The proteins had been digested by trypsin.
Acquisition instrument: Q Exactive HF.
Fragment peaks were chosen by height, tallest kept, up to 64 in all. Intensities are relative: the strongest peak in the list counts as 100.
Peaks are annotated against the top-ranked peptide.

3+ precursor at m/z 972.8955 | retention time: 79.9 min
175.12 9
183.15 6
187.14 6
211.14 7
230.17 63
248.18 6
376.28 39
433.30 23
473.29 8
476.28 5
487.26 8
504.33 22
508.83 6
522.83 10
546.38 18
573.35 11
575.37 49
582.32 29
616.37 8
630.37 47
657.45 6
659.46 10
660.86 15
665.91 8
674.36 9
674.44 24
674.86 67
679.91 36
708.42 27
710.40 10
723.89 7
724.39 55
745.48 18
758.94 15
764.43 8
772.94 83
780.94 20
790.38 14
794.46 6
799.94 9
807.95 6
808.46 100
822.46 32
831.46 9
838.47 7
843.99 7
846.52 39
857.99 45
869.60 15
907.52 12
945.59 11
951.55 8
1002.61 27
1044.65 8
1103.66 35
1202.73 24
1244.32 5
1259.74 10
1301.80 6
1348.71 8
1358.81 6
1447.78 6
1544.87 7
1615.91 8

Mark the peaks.
y1 376.28
y2 504.33
y3 575.37
y4 674.44
y5 745.48
y6 846.52
y8 1002.61
y9 1103.66
y10 1202.73
y11 1301.80
b4^2 473.29
b5 1044.65
b5^2 522.83
b6^2 573.35
b7 1259.74
b7^2 630.37
b8 1358.81
b8^2 679.91
b9^2 708.42
b10 1544.87
b10^2 772.94
b11 1615.91
b11^2 808.46
b12^2 857.99
b13^2 907.52
b10-NH3^2 764.43
b11-NH3^2 799.94
intact tag 230.17

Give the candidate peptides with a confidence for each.
1) [TMT6plex]-TK[TMT6plex]EQVTNVGEAVVTGVTAVAQK[TMT6plex] [0.99]

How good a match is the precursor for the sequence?
Error -8.7 ppm vs. calculated m/z 972.9040.

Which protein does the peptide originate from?
Gamma-synuclein (SNCA, A0A3Q2HXE8), residues 59 to 80.

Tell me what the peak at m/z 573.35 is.
For m/z 573.35, the assignment is b6^2: the first 6 residues (TKEQVT), charge 2+.

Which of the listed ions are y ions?
y1, y2, y3, y4, y5, y6, y8, y9, y10 and y11.